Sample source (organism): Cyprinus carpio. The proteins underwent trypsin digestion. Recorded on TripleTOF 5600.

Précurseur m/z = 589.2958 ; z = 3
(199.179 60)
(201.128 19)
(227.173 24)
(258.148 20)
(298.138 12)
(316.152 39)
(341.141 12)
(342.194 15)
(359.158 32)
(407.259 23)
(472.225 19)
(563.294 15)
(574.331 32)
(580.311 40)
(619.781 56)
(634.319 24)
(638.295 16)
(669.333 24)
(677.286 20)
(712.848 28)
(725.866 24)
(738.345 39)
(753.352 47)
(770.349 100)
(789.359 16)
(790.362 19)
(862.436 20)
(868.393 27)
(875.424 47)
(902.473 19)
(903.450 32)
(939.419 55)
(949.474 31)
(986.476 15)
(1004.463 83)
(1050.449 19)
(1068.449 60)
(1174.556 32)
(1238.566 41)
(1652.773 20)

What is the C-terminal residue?
K, lysine.

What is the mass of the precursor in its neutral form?
With 1.00728 as the proton mass, (m/z − 1.00728) × 3 = 1764.866 Da.

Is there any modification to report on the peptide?
Yes, oxidation on M14.

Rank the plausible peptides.
ILDSVGIEADDTRM(ox)SK, secure, 99%

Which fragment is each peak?
y6 at 753.352, y7 at 868.393, y8 at 939.419, y9 at 1068.449, y11 at 1238.566, y11(2+) at 619.781, y12(2+) at 669.333, y13(2+) at 712.848, y14(2+) at 770.349, y15 at 1652.773, b2 at 227.173, y5-64 at 574.331, y8-64 at 875.424, y9-64 at 1004.463, y9-18 at 1050.449, y14-64(2+) at 738.345, a2 at 199.179, internal LDS-18 at 298.138, internal LDS at 316.152, internal DSVG at 359.158

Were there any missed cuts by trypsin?
The missed-cleavage count is 1, with no cut after R13.